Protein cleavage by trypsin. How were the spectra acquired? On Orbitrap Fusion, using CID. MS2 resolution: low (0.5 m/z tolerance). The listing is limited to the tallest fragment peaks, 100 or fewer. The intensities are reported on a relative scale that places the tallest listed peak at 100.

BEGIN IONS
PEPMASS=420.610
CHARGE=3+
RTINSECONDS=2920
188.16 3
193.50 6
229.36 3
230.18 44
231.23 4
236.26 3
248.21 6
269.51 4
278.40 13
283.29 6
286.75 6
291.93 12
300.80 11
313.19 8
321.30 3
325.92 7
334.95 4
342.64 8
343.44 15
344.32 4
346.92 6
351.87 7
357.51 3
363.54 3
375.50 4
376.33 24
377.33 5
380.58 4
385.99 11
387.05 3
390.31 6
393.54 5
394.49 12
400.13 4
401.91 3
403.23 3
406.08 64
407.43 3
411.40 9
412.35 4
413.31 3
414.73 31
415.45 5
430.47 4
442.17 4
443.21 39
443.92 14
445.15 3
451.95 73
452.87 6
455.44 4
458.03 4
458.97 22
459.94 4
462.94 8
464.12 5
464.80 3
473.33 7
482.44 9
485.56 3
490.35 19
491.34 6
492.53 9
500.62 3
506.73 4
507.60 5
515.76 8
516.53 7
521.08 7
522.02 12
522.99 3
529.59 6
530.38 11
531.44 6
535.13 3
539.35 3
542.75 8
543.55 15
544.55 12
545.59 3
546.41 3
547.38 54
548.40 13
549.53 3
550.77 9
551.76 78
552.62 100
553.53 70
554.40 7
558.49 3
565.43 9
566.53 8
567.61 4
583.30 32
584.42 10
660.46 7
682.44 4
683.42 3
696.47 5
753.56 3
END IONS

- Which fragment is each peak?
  [(300.80, "b3++"), (376.33, "y1+"), (377.33, "y1+ isotope"), (385.99, "b5++"), (414.73, "precursor-H2O+++"), (443.21, "b6++"), (482.44, "b2-NH3+"), (490.35, "y2+"), (491.34, "y2+ isotope"), (530.38, "y3-NH3+"), (547.38, "y3+"), (548.40, "y3+ isotope"), (660.46, "y4+")]

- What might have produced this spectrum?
  [TMT6plex]-RITIGNK[TMT6plex] 90%

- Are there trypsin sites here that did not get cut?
  1, on the C-terminal side of R1.

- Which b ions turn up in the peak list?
  b3, b5 and b6.